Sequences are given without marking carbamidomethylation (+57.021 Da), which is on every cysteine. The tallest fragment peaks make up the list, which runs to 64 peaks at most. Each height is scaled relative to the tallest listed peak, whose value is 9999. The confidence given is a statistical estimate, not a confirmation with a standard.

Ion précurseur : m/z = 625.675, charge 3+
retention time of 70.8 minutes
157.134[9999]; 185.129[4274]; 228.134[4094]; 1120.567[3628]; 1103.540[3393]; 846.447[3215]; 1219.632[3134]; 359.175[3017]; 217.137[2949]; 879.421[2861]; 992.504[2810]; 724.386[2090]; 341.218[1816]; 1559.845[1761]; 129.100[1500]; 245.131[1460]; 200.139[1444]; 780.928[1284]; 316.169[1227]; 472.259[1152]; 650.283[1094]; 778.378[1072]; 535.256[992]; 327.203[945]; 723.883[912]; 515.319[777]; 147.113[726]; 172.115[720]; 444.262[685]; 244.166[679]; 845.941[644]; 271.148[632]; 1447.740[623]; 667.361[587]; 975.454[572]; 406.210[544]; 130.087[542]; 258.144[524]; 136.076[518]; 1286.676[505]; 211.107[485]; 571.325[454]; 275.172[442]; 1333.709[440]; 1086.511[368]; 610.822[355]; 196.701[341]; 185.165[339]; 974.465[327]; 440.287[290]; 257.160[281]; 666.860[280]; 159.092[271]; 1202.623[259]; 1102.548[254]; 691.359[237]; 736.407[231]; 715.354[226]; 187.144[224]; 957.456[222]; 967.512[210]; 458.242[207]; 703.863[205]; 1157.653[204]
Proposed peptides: {"AIMLNLVQLTKDEMQK": "confident"}
Formula: C81H143N21O25S2 | Theoretical neutral mass: 1874.0005 Da | Intensity explained: 75% | Bond coverage: 14 of 15 | From protein: Vacuolar protein sorting-associated protein 1 (SMACR_04485, A0A8S8ZX08) | Species: Sordaria macrospora
Assignments:
m/z 157.13: a2
m/z 185.13: b2
m/z 228.13: int. LN
m/z 1120.57: y9
m/z 1103.54: y9-NH3
m/z 1219.63: y10
m/z 359.18: int. MLN
m/z 217.14: int. IM-CO
m/z 879.42: y7
m/z 992.50: y8
m/z 341.22: int. LNL
m/z 1559.85: y13
m/z 245.13: int. IM
m/z 200.14: int. LN-CO
m/z 316.17: b3
m/z 472.26: int. IMLN
m/z 650.28: y5
m/z 778.38: y6
m/z 535.26: y4
m/z 327.20: int. NLV
m/z 723.88: y12 2+
m/z 147.11: y1
m/z 845.94: y14 2+
m/z 406.21: y3
m/z 130.09: y1-NH3
m/z 258.14: y2-NH3
m/z 275.17: y2
m/z 440.29: int. LNLV
m/z 257.16: y2-H2O
m/z 666.86: y11 2+
m/z 1202.62: y10-NH3
m/z 1102.55: y9-H2O

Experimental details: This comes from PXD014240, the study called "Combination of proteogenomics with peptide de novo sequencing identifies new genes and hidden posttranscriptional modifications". The sample comes from Sordaria macrospora. Proteogenomics study refining the genome annotation of the model fungus Sordaria macrospora by combining database searches, six-frame translation and de novo peptide sequencing. Wild-type mycelium was grown in different media (BMM, CM, SWG) and for different times (2 to 7 days) to cover developmental and physiological states, including detection of A-to-I RNA editing events. Protein digestion was performed with trypsin.